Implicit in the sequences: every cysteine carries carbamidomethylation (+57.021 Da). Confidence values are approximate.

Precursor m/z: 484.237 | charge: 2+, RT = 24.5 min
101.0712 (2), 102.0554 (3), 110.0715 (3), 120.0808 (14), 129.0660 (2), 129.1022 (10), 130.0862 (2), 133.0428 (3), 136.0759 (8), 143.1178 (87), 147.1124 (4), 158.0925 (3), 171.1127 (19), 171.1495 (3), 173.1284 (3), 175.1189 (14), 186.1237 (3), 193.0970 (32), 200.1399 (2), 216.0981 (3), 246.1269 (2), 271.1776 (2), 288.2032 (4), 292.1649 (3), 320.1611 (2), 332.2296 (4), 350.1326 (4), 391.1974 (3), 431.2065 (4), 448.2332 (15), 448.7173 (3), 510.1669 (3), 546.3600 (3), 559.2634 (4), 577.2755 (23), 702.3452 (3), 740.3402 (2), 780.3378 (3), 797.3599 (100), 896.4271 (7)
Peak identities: y1 175.1189, y3 448.2332, y4 577.2755, y5 740.3402, y6 797.3599, b2 171.1127, b4 391.1974, y1-NH3 158.0925, y3-NH3 431.2065, y4-H2O 559.2634, y6-NH3 780.3378, a2 143.1178, a3 200.1399, int. GYE 350.1326, E immonium 102.0554, C(cam) immonium 133.0428, Y immonium 136.0759
Putative peptide: GIGYEICR (prob. 0.90) or GIGYECIR (prob. 0.10)
These differ by one swap of neighbours.
Modified residues: only the fixed ones; Chemical formula: C41H66N12O13S; Explained intensity: 71%; Backbone bonds with an ion: 5 of 7; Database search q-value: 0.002; Measured neutral mass: 966.459 Da; Order not fixed by the main ion series: G1-I2, I6-C7

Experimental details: Source organism: Nicotiana benthamiana. Sample details: material: leaf GFP affinity capture eluate; extract: GFP-Trap pull-down, in-gel trypsin digest. Digested with trypsin. Spectra from Q Exactive.